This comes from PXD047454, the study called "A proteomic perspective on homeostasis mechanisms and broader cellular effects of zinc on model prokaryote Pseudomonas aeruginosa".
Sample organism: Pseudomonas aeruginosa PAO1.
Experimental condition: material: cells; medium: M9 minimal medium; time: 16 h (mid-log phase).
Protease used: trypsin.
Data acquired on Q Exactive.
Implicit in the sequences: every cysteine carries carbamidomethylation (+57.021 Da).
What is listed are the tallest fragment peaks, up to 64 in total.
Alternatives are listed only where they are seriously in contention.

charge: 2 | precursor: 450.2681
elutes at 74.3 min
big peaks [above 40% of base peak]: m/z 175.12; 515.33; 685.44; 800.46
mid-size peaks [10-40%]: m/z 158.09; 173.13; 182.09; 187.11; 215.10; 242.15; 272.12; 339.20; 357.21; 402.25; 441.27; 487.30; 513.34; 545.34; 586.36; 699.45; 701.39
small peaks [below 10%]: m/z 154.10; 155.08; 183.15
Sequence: VDGIIINR (confident, 99%)
PTMs: none; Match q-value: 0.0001; Observed mass: 898.522 Da
Marked peaks:
m/z 175.12: y1 +R
m/z 402.25: y3 +IN
m/z 515.33: y4 +I
m/z 685.44: y6 +GI
m/z 800.46: y7 +D
m/z 215.10: b2 +VD
m/z 272.12: b3 +G
m/z 158.09: y1-NH3
m/z 187.11: a2